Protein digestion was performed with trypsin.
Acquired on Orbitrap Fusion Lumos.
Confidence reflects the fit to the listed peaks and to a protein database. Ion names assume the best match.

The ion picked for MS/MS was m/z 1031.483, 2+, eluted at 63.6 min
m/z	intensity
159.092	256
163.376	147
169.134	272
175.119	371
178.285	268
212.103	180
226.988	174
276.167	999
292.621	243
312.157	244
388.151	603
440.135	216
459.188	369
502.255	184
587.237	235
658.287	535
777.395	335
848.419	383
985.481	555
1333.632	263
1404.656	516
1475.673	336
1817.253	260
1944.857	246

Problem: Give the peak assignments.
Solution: 276.167 = y2; 388.151 = b3; 985.481 = y8; 658.287 = b6; 1404.656 = y12; 848.419 = y7; 175.119 = y1; 459.188 = b4; 1475.673 = y13; 777.395 = y6; 1333.632 = y11; 159.092 = W immonium; 587.237 = b5

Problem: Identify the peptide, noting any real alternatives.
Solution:
1. (pyro)-QEFAQAANSFHAWLSDTR [probable]

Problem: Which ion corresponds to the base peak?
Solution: Ion: y2. m/z: 276.167. Corresponds to the last 2 residues (TR), charge 1+.

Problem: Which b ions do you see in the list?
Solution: b3, b4, b5 and b6.

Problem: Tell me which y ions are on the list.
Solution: y1, y2, y6, y7, y8, y11, y12 and y13.

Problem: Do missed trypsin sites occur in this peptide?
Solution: No.